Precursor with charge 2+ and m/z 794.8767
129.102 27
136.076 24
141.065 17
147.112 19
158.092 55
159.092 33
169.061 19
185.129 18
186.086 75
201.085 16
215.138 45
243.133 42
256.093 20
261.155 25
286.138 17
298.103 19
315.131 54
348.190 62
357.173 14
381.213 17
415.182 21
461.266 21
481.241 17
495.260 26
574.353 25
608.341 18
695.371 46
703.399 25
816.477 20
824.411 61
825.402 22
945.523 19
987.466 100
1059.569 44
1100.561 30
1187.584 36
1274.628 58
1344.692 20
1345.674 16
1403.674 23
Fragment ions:
147.112  y1
381.213  y3
495.260  y4
608.341  y5
695.371  y6
824.411  y7
987.466  y8
1100.561  y9
1187.584  y10
1274.628  y11
1403.674  y12
186.086  b2
315.131  b3
129.102  y1-18
169.061  b2-17
298.103  b3-17
158.092  a2
201.085  internal-AE
136.076  immonium Y
Best hit: NAESSLYESLNSFK
Reliability: near certain, 99%
Mods: none
Elemental formula: C69H105N17O26
Theoretical neutral mass: 1587.7417 Da
Error: -1.8 ppm
Intensity explained: 57%
Protein: Chromo domain-containing protein 1 (CHD1, P32657)
Residues: 520-533
Observed mass: 1587.739 Da
Stretches of unproven order: N1-A2, S12-F13

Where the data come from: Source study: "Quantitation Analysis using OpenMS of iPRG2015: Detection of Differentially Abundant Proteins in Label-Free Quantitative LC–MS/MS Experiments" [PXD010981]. Organism of origin: Saccharomyces cerevisiae. The sample: strain: S288c (ATCC 204508); material: tryptic digest of whole cells with spiked-in protein digests; spike-in mixture: sample 1. Protease for the digest: trypsin. Spectra were acquired by HCD fragmentation; the instrument was Q Exactive.